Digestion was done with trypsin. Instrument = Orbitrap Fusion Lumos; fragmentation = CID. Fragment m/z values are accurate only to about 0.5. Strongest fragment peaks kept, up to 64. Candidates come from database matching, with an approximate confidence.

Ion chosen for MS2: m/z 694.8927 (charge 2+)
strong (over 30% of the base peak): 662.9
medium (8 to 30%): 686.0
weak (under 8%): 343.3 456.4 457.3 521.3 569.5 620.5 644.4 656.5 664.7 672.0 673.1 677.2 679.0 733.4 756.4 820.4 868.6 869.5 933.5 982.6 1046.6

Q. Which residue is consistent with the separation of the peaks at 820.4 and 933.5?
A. Gap: 113.1 | Match: leucine or isoleucine (L/I) | Residue mass: 113.1

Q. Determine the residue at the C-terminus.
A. Arginine, written R.

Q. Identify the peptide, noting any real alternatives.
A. (tmt)-LILSPDM(ox)QAR
Estimated confidence: confident, 99%

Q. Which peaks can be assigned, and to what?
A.
mz,ion
343.3,b(1)
456.4,b(2)
521.3,y(4)
569.5,b(3)
656.5,b(4)
686.0,parent-H2O 2+
820.4,y(7)
868.6,b(6)
869.5,b(6) isotope
933.5,y(8)
1046.6,y(9)

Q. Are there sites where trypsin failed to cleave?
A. Missed sites: 0.